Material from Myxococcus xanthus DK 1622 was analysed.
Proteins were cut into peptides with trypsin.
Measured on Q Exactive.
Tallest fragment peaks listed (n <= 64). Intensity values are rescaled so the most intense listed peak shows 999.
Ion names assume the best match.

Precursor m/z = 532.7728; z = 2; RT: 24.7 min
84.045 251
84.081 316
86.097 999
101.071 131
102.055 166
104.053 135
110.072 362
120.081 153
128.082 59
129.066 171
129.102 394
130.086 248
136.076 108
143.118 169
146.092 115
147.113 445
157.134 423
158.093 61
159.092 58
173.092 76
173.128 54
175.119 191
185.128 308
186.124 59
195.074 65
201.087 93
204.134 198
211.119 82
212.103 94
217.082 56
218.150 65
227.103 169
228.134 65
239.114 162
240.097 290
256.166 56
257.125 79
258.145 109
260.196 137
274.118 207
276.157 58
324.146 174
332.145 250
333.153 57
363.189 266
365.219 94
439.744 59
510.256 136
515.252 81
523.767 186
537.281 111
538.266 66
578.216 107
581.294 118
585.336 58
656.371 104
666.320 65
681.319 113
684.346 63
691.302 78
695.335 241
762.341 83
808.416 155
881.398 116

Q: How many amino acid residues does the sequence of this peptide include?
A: 9 residues.

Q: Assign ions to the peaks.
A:
147.113 → y1 +K
276.157 → y2 +E
363.189 → y3 +S
510.256 → y4 +F
581.294 → y5 +A
695.335 → y6 +N
808.416 → y7 +I
257.125 → b2 +QQ
129.102 → y1-H2O
130.086 → y1-NH3
258.145 → y2-H2O
239.114 → b2-H2O
240.097 → b2-NH3
537.281 → b5-H2O
538.266 → b5-NH3
684.346 → b6-H2O
101.071 → a1
523.767 → parent-H2O 2+
333.153 → internal-NAF
84.045 → immonium E-H2O
84.081 → immonium K-NH3
86.097 → immonium L/I
102.055 → immonium E
120.081 → immonium F

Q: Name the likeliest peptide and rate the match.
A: QQINAFSEK
Match confidence: 90%
Could also be: (pyro)-QAEEHLAVGK (prob. 5%)
More than one peptide fits the precursor and some of the fragments.
Looks chimeric with: ALAESGGDFAK/2 at m/z 533.26, with b2 185.128, y2 218.150, b3 256.166, y3 365.219, y7 681.319, y9 881.398